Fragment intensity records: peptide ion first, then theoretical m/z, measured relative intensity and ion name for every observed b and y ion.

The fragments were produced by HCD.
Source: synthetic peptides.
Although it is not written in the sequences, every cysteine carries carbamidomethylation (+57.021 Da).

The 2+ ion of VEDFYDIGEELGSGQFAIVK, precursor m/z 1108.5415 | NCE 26
(147.113, 90) (y1), (229.118, 80) (b2), (246.181, 170) (y2), (344.145, 270) (b3)
(359.265, 100) (y3), (430.302, 90) (y4), (491.214, 120) (b4), (577.371, 70) (y5)
(654.277, 140) (b5), (762.451, 120) (y7), (769.304, 290) (b6), (849.483, 130) (y8)
(863.438, 40) (y16^2), (882.388, 160) (b7), (906.504, 440) (y9), (939.409, 50) (b8)
(1019.588, 240) (y10), (1068.452, 50) (b9), (1148.631, 230) (y11), (1197.495, 70) (b10)
(1277.674, 150) (y12), (1310.579, 50) (b11), (1334.695, 1000) (y13), (1447.779, 230) (y14)
(1562.806, 270) (y15), (1725.869, 100) (y16)

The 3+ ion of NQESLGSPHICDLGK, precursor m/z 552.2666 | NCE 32
(147.113, 180) (y1), (204.134, 320) (y2), (243.109, 520) (b2), (317.218, 620) (y3)
(372.151, 120) (b3), (421.713, 300) (y7^2), (432.245, 90) (y4), (470.239, 1000) (y8^2)
(513.755, 180) (y9^2), (542.266, 970) (y10^2), (592.276, 380) (y5), (598.808, 410) (y11^2)
(642.324, 850) (y12^2), (705.360, 420) (y6), (706.846, 370) (y13^2), (842.419, 250) (y7)
(939.472, 790) (y8), (1026.504, 90) (y9), (1083.525, 360) (y10), (1196.609, 60) (y11)

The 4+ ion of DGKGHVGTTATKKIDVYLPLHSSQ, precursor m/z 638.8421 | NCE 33
(147.076, 690) (y1), (173.056, 30) (b2), (234.108, 80) (y2), (248.119, 90) (b5^2)
(286.145, 10) (y5^2), (297.653, 50) (b6^2), (301.151, 40) (b3), (321.140, 30) (y3)
(326.164, 160) (b7^2), (334.672, 280) (y6^2), (358.172, 60) (b4), (376.688, 50) (b8^2)
(391.214, 60) (y7^2), (427.212, 50) (b9^2), (427.902, 20) (b13^3), (458.199, 340) (y4)
(462.730, 40) (b10^2), (465.597, 30) (b14^3), (495.231, 390) (b5), (503.939, 60) (b15^3)
(513.254, 20) (b11^2), (522.280, 110) (y9^2), (536.962, 70) (b16^3), (543.638, 70) (y14^3)
(567.317, 40) (y15^3), (571.283, 70) (y5), (577.302, 50) (b12^2), (591.316, 100) (b17^3)
(594.299, 160) (b6), (601.000, 20) (y16^3), (629.011, 50) (b18^3), (641.349, 50) (b13^2)
(651.321, 110) (b7), (661.362, 40) (b19^3), (668.336, 1000) (y6), (697.891, 60) (b14^2)
(699.056, 20) (b20^3), (752.369, 50) (b8), (755.405, 100) (b15^2), (781.420, 180) (y7)
(804.939, 110) (b16^2), (886.471, 140) (b17^2), (924.453, 30) (b10), (943.013, 50) (b18^2)
(944.484, 60) (y8), (1153.596, 20) (b12), (1158.579, 20) (y10)

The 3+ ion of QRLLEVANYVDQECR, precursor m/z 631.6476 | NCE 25
(175.119, 40) (y1), (296.629, 20) (y4^2), (320.692, 30) (b5^2), (335.150, 80) (y2)
(354.142, 30) (y5^2), (370.227, 80) (b6^2), (403.677, 60) (y6^2), (405.745, 80) (b7^2)
(462.767, 210) (b8^2), (464.192, 100) (y3), (485.208, 60) (y7^2), (511.335, 50) (b4)
(542.230, 30) (y8^2), (544.298, 310) (b9^2), (592.251, 190) (y4), (593.833, 20) (b10^2)
(640.378, 230) (b5), (651.346, 10) (b11^2), (707.278, 1000) (y5), (739.446, 230) (b6)
(806.346, 490) (y6), (810.483, 210) (b7), (924.526, 310) (b8), (969.409, 130) (y7)
(1083.452, 90) (y8), (1087.589, 120) (b9), (1154.490, 20) (y9), (1186.658, 10) (b10)

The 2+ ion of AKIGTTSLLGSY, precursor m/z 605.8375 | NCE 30
(182.081, 1000) (y1), (200.139, 160) (b2), (269.113, 470) (y2), (313.223, 60) (b3)
(326.135, 160) (y3), (370.245, 30) (b4), (439.219, 70) (y4), (471.293, 30) (b5)
(471.785, 10) (b10^2), (515.301, 10) (b11^2), (552.303, 20) (y5), (572.340, 30) (b6)
(659.372, 50) (b7), (772.456, 200) (b8), (885.540, 200) (b9), (942.562, 130) (b10)
(1029.594, 110) (b11)

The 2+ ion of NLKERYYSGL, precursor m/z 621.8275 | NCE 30
(132.102, 150) (y1), (189.123, 200) (y2), (228.134, 270) (b2), (276.155, 140) (y3)
(484.253, 130) (b7^2), (485.272, 130) (b4), (508.264, 710) (y8^2), (527.769, 250) (b8^2)
(556.280, 160) (b9^2), (564.806, 280) (y9^2), (887.426, 760) (y7), (967.500, 200) (b7)
(1015.521, 1000) (y8)